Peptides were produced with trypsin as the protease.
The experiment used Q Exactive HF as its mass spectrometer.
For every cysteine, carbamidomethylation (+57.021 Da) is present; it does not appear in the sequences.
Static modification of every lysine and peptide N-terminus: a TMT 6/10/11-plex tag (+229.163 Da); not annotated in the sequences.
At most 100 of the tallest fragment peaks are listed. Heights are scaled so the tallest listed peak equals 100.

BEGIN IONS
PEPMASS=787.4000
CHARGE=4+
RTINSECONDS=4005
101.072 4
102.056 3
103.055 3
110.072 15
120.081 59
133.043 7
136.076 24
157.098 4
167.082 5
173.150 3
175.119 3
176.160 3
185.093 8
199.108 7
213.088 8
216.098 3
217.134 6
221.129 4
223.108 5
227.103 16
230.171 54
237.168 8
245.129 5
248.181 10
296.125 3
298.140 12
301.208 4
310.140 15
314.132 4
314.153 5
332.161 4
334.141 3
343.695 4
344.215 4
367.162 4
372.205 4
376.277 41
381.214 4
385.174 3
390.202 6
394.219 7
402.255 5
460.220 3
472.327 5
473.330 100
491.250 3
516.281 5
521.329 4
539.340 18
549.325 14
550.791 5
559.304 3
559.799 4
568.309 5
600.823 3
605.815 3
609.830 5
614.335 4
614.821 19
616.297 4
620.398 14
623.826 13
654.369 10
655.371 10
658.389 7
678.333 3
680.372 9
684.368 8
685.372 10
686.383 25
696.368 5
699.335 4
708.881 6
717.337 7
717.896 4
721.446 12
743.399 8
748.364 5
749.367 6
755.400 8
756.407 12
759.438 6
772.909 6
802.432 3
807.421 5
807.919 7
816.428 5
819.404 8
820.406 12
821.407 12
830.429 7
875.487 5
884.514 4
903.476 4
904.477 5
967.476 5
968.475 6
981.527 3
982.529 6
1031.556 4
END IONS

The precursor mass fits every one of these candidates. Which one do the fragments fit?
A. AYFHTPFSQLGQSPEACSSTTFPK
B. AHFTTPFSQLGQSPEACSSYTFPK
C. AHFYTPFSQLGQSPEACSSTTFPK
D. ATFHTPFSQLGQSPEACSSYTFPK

D: ATFHTPFSQLGQSPEACSSYTFPK. Matched ions (b and y): 6 for A, 18 for B, 6 for C and 20 for D.

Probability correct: 99%
Explained peaks: 101.072 imm(Q); 102.056 imm(E); 110.072 imm(H); 120.081 imm(F); 133.043 imm(C(cam)); 136.076 imm(Y); 157.098 SP-CO internal; 167.082 SP-H2O internal; 185.093 SP internal; 199.108 TP internal; 216.098 SQ internal; 217.134 PF-CO internal; 227.103 PE internal; 230.171 whole tag; 237.168 y2 2+; 245.129 PF internal; 298.140 PEA internal; 301.208 b1; 314.153 PFS-H2O internal; 332.161 PFS internal; 343.695 b4 2+; 376.277 y1; 385.174 SPEA internal; 394.219 b5 2+; 402.255 b2; 460.220 PFSQ internal; 473.330 y2; 516.281 b7 2+; 521.329 a3; 549.325 b3; 550.791 b8-H2O 2+; 559.799 b8 2+; 614.821 b9-H2O 2+; 620.398 y3; 623.826 b9 2+; 658.389 a4; 680.372 b10 2+; 686.383 b4; 708.881 b11 2+; 721.446 y4; 749.367 y11-H2O 2+; 772.909 b12 2+; 807.421 b13-H2O 2+; 807.919 b13-NH3 2+; 816.428 b13 2+; 884.514 y5; 1031.556 b7